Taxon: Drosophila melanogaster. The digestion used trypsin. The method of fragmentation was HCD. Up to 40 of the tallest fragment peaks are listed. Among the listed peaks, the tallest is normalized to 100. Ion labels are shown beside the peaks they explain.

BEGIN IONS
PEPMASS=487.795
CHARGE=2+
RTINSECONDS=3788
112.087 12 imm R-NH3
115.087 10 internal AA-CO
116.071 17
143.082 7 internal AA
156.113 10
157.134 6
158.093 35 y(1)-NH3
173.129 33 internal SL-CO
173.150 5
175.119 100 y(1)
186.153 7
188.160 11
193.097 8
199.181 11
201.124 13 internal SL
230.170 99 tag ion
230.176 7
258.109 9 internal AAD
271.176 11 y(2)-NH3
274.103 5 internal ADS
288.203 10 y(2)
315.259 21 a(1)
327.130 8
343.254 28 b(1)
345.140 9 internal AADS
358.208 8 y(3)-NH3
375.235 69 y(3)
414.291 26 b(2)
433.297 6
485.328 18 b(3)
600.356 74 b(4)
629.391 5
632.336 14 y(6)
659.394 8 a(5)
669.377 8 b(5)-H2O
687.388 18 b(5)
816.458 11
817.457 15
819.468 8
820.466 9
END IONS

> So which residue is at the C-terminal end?
Arginine, symbol R.

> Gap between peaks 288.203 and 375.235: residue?
The peaks are 87.032 apart, matching serine (S) with residue mass 87.032.

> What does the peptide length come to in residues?
7 residues in total.

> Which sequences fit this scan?
1. [TMT6plex]-IAADSLR (very high)

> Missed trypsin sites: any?
Count: 0.

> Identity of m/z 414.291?
Identity of m/z 414.291: b(2) - the first 2 residues (IA), charge 1+.

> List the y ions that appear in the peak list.
y1, y2, y3 and y6.